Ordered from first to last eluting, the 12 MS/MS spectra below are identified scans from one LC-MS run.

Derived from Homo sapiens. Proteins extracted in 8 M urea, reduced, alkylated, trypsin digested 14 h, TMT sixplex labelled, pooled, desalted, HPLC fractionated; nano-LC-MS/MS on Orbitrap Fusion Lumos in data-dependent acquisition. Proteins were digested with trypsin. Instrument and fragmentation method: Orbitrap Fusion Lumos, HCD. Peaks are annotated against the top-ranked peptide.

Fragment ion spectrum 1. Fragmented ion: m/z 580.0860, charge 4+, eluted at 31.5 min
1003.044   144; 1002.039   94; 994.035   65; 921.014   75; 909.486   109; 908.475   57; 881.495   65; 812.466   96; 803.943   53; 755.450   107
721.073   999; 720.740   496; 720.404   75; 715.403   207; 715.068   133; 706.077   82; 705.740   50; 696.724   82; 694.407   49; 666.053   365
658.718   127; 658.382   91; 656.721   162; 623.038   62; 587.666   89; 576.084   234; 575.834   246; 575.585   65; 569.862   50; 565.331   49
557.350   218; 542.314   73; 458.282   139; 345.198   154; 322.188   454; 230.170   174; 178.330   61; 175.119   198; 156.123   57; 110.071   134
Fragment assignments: 322.188: y2 | 666.053: b11³⁺ | 575.834: precursor-NH3⁴⁺ | 576.084: precursor-NH3⁴⁺ isotope | 557.350: b3 | 175.119: y1 | 230.170: intact tag | 345.198: b1 | 458.282: b2 | 110.071: Imm-H | 658.718: y12³⁺ isotope | 812.466: y9²⁺ | 658.382: y12³⁺ | 587.666: y10³⁺ | 575.585: precursor-H2O⁴⁺ | 623.038: b10³⁺ | 694.407: b4
Sequences that fit:
  [TMT6plex]-DLVHSNK[TMT6plex]K[TMT6plex]EQEFR	0.99

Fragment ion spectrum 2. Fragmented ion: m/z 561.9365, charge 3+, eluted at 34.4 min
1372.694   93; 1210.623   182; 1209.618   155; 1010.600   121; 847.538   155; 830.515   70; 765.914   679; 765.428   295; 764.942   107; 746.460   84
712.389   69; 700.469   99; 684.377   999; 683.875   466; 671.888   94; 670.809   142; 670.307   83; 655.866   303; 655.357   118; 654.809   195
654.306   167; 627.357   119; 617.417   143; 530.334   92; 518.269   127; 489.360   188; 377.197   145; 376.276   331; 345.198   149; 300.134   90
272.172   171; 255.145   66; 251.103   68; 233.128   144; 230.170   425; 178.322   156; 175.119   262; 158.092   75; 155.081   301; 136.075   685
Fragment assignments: 136.075: Imm-Y | 230.170: intact tag | 175.119: y1 | 654.809: b9²⁺ isotope | 654.306: b9²⁺ | 345.198: b1 | 377.197: y3 | 670.307: y11²⁺ | 158.092: y1-NH3 | 712.389: b4-NH3
Sequences that fit:
  [TMT6plex]-DIRDYNDADMAR	0.90

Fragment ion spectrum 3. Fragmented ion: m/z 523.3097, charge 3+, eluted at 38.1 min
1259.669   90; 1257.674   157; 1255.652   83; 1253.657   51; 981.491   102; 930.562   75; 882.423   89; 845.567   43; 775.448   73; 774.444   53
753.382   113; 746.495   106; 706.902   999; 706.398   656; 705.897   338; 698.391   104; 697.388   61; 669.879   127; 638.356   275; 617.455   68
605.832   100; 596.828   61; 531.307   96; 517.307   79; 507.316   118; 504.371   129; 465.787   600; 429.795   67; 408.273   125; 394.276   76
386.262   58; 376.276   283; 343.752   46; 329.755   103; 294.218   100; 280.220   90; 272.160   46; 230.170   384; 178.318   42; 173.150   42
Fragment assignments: 465.787: b4²⁺ | 230.170: intact tag | 376.276: y1 | 638.356: y3 | 408.273: b3²⁺ | 507.316: y2 | 753.382: y4 | 981.491: y6 | 294.218: b1²⁺ | 531.307: b5²⁺ | 882.423: y5 | 517.307: precursor-H2O³⁺ | 930.562: b4 | 596.828: b6²⁺ | 343.752: b2²⁺
Sequences that fit:
  [TMT6plex]-K[TMT6plex]VEDMMK[TMT6plex]	0.99

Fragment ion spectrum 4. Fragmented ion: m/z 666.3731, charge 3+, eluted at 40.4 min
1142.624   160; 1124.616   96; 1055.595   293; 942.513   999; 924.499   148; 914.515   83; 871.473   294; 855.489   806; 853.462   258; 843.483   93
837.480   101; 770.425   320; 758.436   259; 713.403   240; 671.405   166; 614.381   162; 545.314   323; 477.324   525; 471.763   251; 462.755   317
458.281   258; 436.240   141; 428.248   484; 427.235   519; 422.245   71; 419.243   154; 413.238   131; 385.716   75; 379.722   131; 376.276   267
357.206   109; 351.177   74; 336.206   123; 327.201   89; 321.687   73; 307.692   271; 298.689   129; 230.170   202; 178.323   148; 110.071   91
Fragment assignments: 942.513: b8 | 855.489: y6 | 477.324: y2 | 428.248: y6²⁺ | 545.314: b3 | 770.425: b6 | 462.755: y7-H2O²⁺ | 871.473: b7 | 1055.595: b9 | 307.692: y3²⁺ | 376.276: y1 | 758.436: y5 | 853.462: b7-H2O | 458.281: b2 | 471.763: y7²⁺ | 713.403: b5 | 230.170: intact tag | 671.405: y4 | 614.381: y3 | 1142.624: b10 | 419.243: y6-H2O²⁺ | 924.499: b8-H2O | 379.722: y5²⁺ | 298.689: y3-H2O²⁺ | 336.206: y4²⁺ | 837.480: y6-H2O | 1124.616: b10-H2O | 843.483: a7 | 110.071: Imm-H | 327.201: y4-H2O²⁺ | 914.515: a8
Sequences that fit:
  [TMT6plex]-LDSPAGTALSPSGHTK[TMT6plex]	0.99

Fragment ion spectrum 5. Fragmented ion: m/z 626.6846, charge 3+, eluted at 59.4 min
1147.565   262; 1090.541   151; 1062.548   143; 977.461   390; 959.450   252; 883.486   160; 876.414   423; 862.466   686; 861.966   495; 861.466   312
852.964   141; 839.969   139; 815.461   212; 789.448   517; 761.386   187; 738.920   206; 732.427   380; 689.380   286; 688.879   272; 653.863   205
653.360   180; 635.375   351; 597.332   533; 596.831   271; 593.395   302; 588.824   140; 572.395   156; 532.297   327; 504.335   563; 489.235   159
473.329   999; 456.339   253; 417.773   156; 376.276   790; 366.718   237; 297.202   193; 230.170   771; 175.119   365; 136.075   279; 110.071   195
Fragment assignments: 230.170: intact tag | 175.119: y1 | 532.297: b5²⁺ | 689.380: b8²⁺ isotope | 688.879: b8²⁺ | 815.461: y7 | 653.863: b7²⁺ isotope | 653.360: b7²⁺
Sequences that fit:
  [TMT6plex]-TMK[TMT6plex]EDLEAVVER	0.90

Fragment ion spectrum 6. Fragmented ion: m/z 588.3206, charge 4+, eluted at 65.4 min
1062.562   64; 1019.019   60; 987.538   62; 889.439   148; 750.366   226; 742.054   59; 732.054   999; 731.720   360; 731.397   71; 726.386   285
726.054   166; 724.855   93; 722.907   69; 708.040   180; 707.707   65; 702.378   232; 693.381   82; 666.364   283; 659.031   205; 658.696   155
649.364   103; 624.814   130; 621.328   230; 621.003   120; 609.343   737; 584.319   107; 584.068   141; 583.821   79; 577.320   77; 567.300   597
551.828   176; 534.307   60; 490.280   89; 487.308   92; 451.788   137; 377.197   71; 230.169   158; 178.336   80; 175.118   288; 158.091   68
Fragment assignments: 609.343: b7²⁺ | 567.300: y9²⁺ | 175.118: y1 | 726.386: b15³⁺ isotope | 666.364: b8²⁺ | 702.378: b14³⁺ | 621.328: y5 | 750.366: y6 | 659.031: b13³⁺ isotope | 551.828: b6²⁺ | 726.054: b15³⁺ | 230.169: intact tag | 658.696: b13³⁺ | 889.439: y7-NH3 | 584.068: precursor-NH3⁴⁺ | 451.788: b4²⁺ | 624.814: y10²⁺ | 621.003: b12³⁺ | 584.319: precursor-NH3⁴⁺ isotope | 724.855: y12²⁺ | 487.308: b5²⁺ | 490.280: y4 | 583.821: precursor-H2O⁴⁺ | 577.320: b11³⁺ | 377.197: y3 | 722.907: b9²⁺ | 158.091: y1-NH3 | 987.538: b13²⁺ | 534.307: b10³⁺
Sequences that fit:
  [TMT6plex]-SVK[TMT6plex]EAEDNIREMLMAR	0.99

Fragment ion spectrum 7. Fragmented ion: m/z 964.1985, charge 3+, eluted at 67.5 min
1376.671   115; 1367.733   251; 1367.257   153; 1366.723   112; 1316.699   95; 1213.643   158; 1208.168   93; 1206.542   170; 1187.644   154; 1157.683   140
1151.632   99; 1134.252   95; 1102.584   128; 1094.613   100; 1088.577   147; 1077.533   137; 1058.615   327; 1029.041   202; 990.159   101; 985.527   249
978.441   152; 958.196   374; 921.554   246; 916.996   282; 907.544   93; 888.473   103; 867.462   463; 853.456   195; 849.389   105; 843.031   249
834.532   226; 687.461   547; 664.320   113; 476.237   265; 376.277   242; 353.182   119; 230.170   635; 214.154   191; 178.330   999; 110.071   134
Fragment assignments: 230.170: intact tag | 687.461: y4 | 867.462: b12²⁺ | 958.196: precursor-H2O³⁺ | 1058.615: y7 | 916.996: b13²⁺ | 476.237: b2 | 985.527: b14²⁺ | 843.031: y11²⁺ | 921.554: y6 | 376.277: y1 | 834.532: y5 | 1029.041: b15²⁺ | 1206.542: b9 | 978.441: b7 | 1157.683: y8 | 110.071: Imm-H | 1102.584: b16²⁺ | 1376.671: b11 | 664.320: b4 | 849.389: b6 | 907.544: y12²⁺ | 1208.168: y18²⁺
Sequences that fit:
  [TMT6plex]-MDSTANEVEAVK[TMT6plex]VHSFPTLK[TMT6plex]	0.99

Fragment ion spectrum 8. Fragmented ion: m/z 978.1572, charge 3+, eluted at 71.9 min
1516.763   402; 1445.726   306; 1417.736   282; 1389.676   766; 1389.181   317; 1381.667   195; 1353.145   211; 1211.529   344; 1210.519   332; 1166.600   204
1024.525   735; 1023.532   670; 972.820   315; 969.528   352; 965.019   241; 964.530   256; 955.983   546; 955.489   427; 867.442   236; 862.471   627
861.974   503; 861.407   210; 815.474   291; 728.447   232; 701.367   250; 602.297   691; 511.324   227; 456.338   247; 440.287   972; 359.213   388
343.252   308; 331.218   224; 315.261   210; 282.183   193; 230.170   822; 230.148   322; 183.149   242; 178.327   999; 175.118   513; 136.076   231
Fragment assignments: 230.170: intact tag | 1024.525: b15-H2O²⁺ | 602.297: b4 | 1023.532: y9 | 862.471: y13²⁺ isotope | 175.118: y1 | 861.974: y13²⁺ | 359.213: b1 | 1211.529: b9 isotope | 1210.519: b9 | 701.367: b5 | 867.442: y7 | 136.076: Imm-Y | 331.218: a1 | 861.407: b6
Sequences that fit:
  [TMT6plex]-EAGDVC[Carbamidomethyl]YADVQK[TMT6plex]DGVGMVEYLR	0.90

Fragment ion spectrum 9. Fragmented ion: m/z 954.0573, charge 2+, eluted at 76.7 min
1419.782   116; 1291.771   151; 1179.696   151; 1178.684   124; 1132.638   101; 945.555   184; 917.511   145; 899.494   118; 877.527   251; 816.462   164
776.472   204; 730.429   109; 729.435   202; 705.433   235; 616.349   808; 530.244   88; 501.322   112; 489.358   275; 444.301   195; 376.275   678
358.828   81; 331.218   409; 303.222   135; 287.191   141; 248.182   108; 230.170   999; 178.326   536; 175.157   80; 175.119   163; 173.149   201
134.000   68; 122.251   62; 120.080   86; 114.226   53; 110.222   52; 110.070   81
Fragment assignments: 230.170: intact tag | 616.349: b4 | 376.275: y1 | 331.218: b1 | 489.358: y2 | 877.527: y6 | 705.433: y4 | 776.472: y5 | 729.435: b5 | 444.301: b2 | 816.462: b6 | 1291.771: y10 | 1179.696: y9 isotope | 917.511: b7 | 303.222: a1 | 1178.684: y9 | 899.494: b7-H2O | 501.322: b3
Sequences that fit:
  [TMT6plex]-TIGDLSTLTASEIK[TMT6plex]	0.99

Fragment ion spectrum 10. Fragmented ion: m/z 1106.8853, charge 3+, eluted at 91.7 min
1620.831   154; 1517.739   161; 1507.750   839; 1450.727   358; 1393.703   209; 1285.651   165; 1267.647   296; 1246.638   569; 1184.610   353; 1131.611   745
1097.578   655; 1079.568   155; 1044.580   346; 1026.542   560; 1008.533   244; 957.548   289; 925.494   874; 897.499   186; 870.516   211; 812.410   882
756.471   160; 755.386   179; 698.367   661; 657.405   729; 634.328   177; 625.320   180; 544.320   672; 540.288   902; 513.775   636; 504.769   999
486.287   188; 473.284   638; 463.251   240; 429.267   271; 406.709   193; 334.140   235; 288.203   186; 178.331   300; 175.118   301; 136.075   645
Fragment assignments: 812.410: b7 | 925.494: b8 | 1507.750: y15 | 1131.611: y11 | 657.405: y6 | 544.320: y5 | 698.367: b5 | 1097.578: b10 | 136.075: Imm-Y | 473.284: y4 | 1246.638: y12 | 1026.542: b9 | 1450.727: y14 | 1184.610: b11 | 1044.580: y10 | 175.118: y1 | 1267.647: b12-H2O | 957.548: y9 | 429.267: b2 | 1008.533: b9-H2O | 870.516: y8 | 1393.703: y13 | 486.287: b3 | 897.499: a8 | 288.203: y2 | 755.386: b6 | 1285.651: b12 | 1517.739: b14-H2O | 756.471: y7 | 1079.568: b10-H2O | 1620.831: y16
Sequences that fit:
  [TMT6plex]-AQGPDGGLTASTYSYLGGFDSSSNVLAGQLR	0.99

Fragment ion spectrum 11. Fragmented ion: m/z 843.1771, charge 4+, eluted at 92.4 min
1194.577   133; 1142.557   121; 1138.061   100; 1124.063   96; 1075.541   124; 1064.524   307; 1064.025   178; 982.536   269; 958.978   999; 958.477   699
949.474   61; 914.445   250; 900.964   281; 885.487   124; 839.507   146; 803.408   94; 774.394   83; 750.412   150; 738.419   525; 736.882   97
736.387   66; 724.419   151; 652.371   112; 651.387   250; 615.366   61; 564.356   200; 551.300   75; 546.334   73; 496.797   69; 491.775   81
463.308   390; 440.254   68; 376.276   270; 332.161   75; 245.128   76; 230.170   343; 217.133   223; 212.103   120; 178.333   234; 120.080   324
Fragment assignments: 958.978: b12²⁺ isotope | 958.477: b12²⁺ | 738.419: y5 | 463.308: y2 | 230.170: intact tag | 120.080: Imm-F | 1064.524: b14²⁺ isotope | 900.964: b11²⁺ | 376.276: y1 | 982.536: y7 | 914.445: b6 | 651.387: y4 | 217.133: int. PF-CO | 564.356: y3 | 1064.025: b14²⁺ | 750.412: b9²⁺ | 1194.577: b16²⁺ | 885.487: y6 | 1142.557: b8 | 212.103: int. PN | 774.394: int. DK[TMT6plex]WD | 491.775: y7²⁺ | 245.128: int. PF | 551.300: b3 | 332.161: int. PFS | 949.474: b12-H2O²⁺
Sequences that fit:
  [TMT6plex]-GTYTFDIDK[TMT6plex]WDDPNFNPFSSTSK[TMT6plex]	0.99

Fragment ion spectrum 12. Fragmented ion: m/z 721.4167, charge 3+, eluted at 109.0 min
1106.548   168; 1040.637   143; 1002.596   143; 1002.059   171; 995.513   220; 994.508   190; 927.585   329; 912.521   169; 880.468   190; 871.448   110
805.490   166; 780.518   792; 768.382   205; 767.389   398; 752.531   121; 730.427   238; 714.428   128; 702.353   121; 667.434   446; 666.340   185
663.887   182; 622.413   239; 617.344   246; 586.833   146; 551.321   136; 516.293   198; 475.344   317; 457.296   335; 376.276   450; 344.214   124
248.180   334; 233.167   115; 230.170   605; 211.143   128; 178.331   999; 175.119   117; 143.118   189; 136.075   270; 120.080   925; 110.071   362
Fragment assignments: 120.080: Imm-F | 780.518: b5 | 230.170: intact tag | 667.434: b4 | 767.389: y7 | 457.296: b2 | 927.585: b6 | 995.513: y9 isotope | 994.508: y9 | 880.468: y8 | 666.340: y6 | 344.214: b1 | 175.119: y1
Sequences that fit:
  [TMT6plex]-NIPLLFLQNITGFMVGR	0.99